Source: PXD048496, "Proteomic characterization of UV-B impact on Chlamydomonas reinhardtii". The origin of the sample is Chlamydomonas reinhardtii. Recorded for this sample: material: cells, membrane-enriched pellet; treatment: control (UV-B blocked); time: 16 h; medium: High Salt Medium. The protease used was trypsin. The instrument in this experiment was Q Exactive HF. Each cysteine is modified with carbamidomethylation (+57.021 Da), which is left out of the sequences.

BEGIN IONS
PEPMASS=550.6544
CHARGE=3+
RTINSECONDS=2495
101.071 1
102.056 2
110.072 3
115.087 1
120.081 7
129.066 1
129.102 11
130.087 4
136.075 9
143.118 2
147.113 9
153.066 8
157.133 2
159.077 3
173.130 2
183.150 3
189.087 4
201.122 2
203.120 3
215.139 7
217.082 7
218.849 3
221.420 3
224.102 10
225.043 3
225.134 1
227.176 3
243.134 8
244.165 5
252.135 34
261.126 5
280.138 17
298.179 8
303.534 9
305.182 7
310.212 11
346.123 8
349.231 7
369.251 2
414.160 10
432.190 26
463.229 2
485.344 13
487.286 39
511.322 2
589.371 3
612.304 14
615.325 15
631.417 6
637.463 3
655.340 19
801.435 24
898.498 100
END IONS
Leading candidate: LESPIVLPSGGDLKPK, probability 90%
Modifications: none
Explained intensity: 37%
Bonds covered: 5 of 15
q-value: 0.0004
From protein: Uncharacterized protein (CHLRE_13g576760v5, A0A2K3D023)
Order not fixed by the main ion series: L1-E2, S3-L7, P8-D12, L13-K14
Explained peaks: {"102.056": "immonium E", "129.102": "y1-H2O", "130.087": "y1-NH3", "147.113": "y1", "215.139": "a2", "243.134": "b2", "244.165": "y2", "298.179": "internal SPI", "310.212": "internal PIV", "414.160": "internal PSGGD", "485.344": "y4", "898.498": "y9"}